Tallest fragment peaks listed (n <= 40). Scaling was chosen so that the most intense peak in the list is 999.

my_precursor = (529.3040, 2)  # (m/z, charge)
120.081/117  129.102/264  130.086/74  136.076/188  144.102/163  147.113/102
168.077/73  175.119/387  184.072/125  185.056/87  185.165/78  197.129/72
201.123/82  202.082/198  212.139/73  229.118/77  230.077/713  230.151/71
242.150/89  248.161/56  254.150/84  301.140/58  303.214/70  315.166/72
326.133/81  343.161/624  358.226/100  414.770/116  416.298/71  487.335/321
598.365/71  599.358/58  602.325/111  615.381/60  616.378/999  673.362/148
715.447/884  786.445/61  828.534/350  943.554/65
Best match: NDLVEALKR
Certainty: secure, 99%
Alternatives: none
Modifications: none; Formula: C45H80N14O15; Bonds covered: 8 of 8; Stretches of unproven order: none
Ion assignments: 175.12: y1 +R | 303.21: y2 +K | 416.30: y3 +L | 487.34: y4 +A | 616.38: y5 +E | 715.45: y6 +V | 358.23: y6++ | 828.53: y7 +L | 414.77: y7++ | 943.55: y8 +D | 230.08: b2 +ND | 343.16: b3 +L | 598.37: y5-H2O | 599.36: y5-NH3 | 326.13: b3-NH3 | 202.08: a2 | 315.17: a3 | 201.12: int DL-CO | 229.12: int DL

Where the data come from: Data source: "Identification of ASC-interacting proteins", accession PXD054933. Source species: Mus musculus. Immunoprecipitation-mass spectrometry with an anti-ASC antibody was used to find proteins that interact with ASC during NLRP3 inflammasome stimulation. Wild-type and Asc knockout mouse bone marrow-derived macrophages were stimulated with LPS and ATP. The knockout IP serves as the background control. Experimental condition: material: bone marrow-derived macrophages; genotype: wild type; treatment: LPS plus ATP; dose: LPS 500 ng/mL, ATP 5 mM; extract: anti-ASC immunoprecipitation. Proteins were cut into peptides with trypsin. Acquisition details: instrument Q Exactive HF, fragmentation HCD.